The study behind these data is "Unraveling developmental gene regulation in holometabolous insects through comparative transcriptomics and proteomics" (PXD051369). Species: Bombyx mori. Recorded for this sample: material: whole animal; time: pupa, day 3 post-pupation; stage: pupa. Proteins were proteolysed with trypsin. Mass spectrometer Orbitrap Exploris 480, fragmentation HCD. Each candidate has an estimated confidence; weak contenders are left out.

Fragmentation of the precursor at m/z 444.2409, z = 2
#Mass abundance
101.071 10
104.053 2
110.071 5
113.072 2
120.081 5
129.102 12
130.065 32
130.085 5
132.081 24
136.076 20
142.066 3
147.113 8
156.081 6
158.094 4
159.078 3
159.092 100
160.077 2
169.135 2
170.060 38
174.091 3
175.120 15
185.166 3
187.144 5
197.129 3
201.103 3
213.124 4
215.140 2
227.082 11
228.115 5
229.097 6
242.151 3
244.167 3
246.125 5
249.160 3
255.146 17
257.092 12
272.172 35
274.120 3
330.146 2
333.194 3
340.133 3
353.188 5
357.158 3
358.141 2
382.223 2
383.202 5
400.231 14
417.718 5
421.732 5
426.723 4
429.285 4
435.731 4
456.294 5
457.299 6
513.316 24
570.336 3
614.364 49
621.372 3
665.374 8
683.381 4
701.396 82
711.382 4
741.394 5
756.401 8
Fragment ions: 175.120 is y1 | 272.172 is y2 | 400.231 is y3 | 513.316 is y4 | 614.364 is y5 | 701.396 is y6 | 274.120 is b2 | 158.094 is y1-NH3 | 255.146 is y2-NH3 | 382.223 is y3-H2O | 383.202 is y3-NH3 | 683.381 is y6-H2O | 357.158 is b3-H2O | 246.125 is a2 | 435.731 is precursor-NH3++ | 187.144 is internal TL-CO | 197.129 is internal TL-H2O | 215.140 is internal TL | 242.151 is internal LQ | 101.071 is Imm-Q | 159.092 is Imm-W
Best candidate: WSTLQPR
Match confidence: 99%
PTMs: none; Formula: C40H62N12O11; Monoisotopic mass: 886.4661 Da; Error: +1.3 ppm; Share of listed intensity explained: 57%; Bonds covered: 6 of 6; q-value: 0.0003; Source protein: Laminin subunit alpha (A0A8R2LYW9); Residues: 2668-2674; Neutral mass: 886.467 Da